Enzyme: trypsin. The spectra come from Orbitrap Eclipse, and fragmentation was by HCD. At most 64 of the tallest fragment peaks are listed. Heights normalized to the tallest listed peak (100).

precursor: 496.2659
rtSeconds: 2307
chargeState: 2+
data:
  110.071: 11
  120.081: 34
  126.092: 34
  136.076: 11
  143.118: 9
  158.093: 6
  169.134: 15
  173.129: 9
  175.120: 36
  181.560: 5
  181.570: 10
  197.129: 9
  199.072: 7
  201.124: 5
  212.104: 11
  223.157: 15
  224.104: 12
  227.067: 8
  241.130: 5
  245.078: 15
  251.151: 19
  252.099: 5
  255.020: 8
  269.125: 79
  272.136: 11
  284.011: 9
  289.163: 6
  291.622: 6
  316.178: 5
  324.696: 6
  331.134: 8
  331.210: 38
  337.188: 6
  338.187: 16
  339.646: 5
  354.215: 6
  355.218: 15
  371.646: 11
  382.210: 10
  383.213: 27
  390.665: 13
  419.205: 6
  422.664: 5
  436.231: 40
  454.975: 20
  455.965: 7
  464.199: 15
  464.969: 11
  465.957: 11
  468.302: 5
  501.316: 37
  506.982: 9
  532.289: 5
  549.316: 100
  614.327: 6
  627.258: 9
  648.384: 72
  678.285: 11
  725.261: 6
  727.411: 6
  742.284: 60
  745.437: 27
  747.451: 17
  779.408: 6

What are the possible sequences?
EDVFK[Acetyl]GVR
Confidence: high

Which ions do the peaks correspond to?
m/z 120.081: imm F
m/z 126.092: imm K(ac)-NH3
m/z 143.118: imm K(ac)
m/z 158.093: y1-NH3
m/z 175.120: y1
m/z 227.067: b2-H2O
m/z 245.078: b2
m/z 324.696: y5++
m/z 331.210: y3
m/z 501.316: y4
m/z 648.384: y5
m/z 747.451: y6
Likely also present: HIM[Oxidation]DNDPVLFNR/3 at m/z 496.25, with b2 251.151, y2 289.163, y3 436.231, y4 549.316, b5 627.258, b6 742.284, y6 745.437